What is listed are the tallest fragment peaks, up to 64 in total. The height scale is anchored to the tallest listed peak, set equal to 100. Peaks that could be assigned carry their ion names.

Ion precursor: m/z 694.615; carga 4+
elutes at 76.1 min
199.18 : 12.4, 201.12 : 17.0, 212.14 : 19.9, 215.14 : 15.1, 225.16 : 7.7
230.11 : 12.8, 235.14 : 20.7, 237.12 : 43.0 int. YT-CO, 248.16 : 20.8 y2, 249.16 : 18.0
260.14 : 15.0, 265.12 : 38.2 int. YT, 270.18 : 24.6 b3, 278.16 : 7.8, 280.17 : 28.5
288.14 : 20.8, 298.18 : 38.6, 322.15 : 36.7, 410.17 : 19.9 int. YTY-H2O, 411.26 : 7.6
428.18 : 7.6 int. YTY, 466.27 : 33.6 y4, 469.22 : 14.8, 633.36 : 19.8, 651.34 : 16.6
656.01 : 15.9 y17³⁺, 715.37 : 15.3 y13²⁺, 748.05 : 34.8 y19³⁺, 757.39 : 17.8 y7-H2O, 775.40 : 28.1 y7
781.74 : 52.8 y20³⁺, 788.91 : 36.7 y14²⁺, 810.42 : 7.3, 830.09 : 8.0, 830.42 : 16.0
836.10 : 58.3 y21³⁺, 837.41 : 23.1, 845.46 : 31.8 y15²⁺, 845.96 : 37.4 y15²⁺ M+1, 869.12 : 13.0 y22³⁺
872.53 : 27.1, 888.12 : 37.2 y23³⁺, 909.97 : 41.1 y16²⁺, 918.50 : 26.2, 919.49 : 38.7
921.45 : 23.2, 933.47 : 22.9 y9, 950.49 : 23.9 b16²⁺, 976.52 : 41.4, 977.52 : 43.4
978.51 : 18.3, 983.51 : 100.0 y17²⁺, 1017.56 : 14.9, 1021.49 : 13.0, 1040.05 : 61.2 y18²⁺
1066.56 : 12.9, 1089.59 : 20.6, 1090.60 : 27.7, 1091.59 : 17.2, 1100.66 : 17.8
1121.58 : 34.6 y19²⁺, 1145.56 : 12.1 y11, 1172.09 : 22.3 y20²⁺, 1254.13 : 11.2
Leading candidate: LGVYTYLFEIFKRPDGTPPDFATK (prob. 99%)
Bond coverage: 17 of 23
Protein match: Mitochondrial 2-oxoglutarate/malate carrier protein (PSYICH_LOCUS2028, A0A9P0CAR4)
Protein's organism: Psylliodes chrysocephalus

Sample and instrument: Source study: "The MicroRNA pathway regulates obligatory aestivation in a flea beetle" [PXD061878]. Origin (species): Psylliodes chrysocephalus. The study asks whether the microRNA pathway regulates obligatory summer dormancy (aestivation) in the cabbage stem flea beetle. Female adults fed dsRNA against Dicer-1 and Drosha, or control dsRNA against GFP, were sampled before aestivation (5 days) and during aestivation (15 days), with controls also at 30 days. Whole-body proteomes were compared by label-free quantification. Recorded for this sample: material: whole body, adult females (pool of 4). Digest: trypsin. The instrument was Q Exactive, and the fragmentation method was HCD.